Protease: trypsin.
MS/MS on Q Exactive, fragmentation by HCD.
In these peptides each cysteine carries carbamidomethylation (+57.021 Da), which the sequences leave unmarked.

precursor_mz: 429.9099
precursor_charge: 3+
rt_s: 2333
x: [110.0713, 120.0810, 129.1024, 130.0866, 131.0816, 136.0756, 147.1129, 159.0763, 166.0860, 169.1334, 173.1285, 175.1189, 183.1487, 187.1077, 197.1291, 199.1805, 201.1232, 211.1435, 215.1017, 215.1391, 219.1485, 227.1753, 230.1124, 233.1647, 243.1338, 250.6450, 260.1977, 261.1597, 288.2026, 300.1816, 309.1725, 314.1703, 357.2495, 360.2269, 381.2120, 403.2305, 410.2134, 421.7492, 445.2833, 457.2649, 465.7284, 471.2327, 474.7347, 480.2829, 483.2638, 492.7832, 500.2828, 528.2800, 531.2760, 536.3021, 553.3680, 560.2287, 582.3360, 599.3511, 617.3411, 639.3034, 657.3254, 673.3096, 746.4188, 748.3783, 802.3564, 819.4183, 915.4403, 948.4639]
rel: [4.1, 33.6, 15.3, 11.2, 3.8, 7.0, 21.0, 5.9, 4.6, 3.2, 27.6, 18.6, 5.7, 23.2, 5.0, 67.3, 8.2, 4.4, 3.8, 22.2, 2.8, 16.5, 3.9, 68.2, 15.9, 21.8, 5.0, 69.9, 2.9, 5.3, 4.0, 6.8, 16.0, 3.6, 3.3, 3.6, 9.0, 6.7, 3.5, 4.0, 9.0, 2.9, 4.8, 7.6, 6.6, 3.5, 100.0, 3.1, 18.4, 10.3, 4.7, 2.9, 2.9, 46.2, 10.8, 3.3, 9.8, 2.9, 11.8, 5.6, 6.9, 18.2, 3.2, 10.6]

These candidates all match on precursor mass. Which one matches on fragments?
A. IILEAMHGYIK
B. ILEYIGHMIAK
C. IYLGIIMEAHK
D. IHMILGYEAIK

It's A: IILEAMHGYIK. Matching the b and y ions to the spectrum gives 12 for A, 3 for B, 1 for C and 2 for D.

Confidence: 0.99
Peak assignments: 147.1129 = y1, 260.1977 = y2, 480.2829 = y4, 617.3411 = y5, 309.1725 = y5^2, 748.3783 = y6, 819.4183 = y7, 410.2134 = y7^2, 948.4639 = y8, 474.7347 = y8^2, 531.2760 = y9^2, 227.1753 = b2, 129.1024 = y1-18, 130.0866 = y1-17, 465.7284 = y8-18^2, 199.1805 = a2, 314.1703 = internal-LEA, 471.2327 = internal-HGYI, 110.0713 = Imm-H, 136.0756 = Imm-Y